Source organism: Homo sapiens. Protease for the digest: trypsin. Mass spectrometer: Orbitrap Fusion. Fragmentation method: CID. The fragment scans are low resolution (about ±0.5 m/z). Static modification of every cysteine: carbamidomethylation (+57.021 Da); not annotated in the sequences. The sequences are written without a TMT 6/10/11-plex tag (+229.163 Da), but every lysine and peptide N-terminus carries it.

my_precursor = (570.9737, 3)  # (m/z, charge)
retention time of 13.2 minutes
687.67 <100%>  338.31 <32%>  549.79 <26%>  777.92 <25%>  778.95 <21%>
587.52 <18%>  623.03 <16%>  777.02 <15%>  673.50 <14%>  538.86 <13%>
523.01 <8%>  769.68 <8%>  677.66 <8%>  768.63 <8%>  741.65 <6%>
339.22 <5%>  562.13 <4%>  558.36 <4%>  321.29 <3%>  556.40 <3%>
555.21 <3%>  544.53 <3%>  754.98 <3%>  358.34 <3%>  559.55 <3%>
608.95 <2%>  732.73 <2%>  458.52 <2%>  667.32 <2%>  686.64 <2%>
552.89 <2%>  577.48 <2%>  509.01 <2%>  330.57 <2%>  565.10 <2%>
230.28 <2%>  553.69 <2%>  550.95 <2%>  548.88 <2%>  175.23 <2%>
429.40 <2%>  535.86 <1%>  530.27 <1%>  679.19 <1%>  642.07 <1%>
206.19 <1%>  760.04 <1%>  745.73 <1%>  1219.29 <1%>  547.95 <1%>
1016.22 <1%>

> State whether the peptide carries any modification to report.
Negative.

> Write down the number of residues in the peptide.
It has 10 residues.

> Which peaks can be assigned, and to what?
y2 +YR 338.31; y5 +EAE 667.32; y7 2+ +KE 577.48; y9 2+ +AE 677.66; b1 +Q 358.34; b3 +AE 558.36; b4 2+ +K 458.52; b5 2+ +E 523.01; b6 2+ +E 587.52; b7 2+ +A 623.03; b8 2+ +E 687.67; y2-NH3 321.29

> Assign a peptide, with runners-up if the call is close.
{"QAEKEEAEYR": "99%"}

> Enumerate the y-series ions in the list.
y2, y5, y7 and y9.

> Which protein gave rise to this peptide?
Insulin-like growth factor 1 receptor (IGF1R, P08069), residues 710 to 719.

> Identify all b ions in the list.
b1, b3, b4, b5, b6, b7 and b8.